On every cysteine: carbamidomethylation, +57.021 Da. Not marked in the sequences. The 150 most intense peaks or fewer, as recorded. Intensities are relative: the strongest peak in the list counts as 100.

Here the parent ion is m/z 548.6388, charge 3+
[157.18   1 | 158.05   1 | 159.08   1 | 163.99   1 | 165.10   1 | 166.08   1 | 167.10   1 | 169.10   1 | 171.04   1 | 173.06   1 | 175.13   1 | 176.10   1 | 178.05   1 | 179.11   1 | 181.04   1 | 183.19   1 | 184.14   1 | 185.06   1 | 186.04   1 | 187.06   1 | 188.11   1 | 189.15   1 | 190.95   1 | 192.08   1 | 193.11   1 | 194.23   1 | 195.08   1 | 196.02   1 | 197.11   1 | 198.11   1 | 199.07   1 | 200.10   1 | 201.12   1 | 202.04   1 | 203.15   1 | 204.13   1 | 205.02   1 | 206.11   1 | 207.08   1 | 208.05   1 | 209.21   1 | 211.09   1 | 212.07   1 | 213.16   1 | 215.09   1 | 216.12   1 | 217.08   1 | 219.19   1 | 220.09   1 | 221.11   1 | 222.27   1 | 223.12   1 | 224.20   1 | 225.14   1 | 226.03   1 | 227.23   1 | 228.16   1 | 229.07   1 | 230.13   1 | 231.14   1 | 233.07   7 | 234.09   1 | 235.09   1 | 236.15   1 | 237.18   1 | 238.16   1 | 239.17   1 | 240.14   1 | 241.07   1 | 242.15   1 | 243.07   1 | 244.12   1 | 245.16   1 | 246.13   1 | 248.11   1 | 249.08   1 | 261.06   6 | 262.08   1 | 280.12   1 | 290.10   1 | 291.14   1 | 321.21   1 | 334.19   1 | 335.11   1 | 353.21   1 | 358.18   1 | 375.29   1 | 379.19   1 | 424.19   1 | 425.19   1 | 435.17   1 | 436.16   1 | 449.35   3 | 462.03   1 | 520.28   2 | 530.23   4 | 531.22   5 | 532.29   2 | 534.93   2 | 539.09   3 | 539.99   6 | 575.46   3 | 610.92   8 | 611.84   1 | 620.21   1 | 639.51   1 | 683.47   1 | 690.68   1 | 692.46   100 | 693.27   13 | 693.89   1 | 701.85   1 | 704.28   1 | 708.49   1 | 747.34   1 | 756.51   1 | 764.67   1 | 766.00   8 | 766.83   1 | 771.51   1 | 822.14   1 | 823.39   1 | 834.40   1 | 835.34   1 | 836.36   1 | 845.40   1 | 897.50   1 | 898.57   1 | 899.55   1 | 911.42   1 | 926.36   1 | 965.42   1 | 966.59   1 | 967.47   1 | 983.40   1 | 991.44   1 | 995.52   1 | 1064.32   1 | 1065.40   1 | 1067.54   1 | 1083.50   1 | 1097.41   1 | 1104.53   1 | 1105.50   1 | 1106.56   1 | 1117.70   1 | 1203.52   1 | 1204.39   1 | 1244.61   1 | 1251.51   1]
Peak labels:
| m/z | ion |
|---|---|
| 449.35 | y7^2 |
| 575.46 | y9^2 |
| 610.92 | y10^2 |
| 692.46 | y11^2 |
| 766.00 | y12^2 |
| 261.06 | b2 |
| 233.07 | a2 |
Peptide: LFYADHPFIFLVR(+6.02)
Match confidence: very strong
Other possibilities: none
Modifications: a heavy SILAC label on R13
Precursor mass error: -1.3 ppm
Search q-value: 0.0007
From protein: Serpin H1 (SERPINH1, P50454)
Location: 381-393
Neutral mass: 1642.895 Da
Order not shown by the fragments: D5-H6, P7-R13

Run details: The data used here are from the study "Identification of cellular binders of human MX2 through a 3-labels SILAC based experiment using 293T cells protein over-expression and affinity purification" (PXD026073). In terms of species, the sample is from Homo sapiens. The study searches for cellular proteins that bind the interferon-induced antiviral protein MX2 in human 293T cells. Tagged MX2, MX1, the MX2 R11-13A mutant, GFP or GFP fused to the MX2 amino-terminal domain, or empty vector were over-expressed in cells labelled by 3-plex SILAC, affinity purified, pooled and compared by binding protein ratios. Conditions of this sample: strain: 293T; material: cell lysate; extract: streptavidin affinity purification. The digest was prepared with trypsin. Instrument of acquisition: LTQ Orbitrap Velos. The fragment scans are low resolution (about ±0.5 m/z).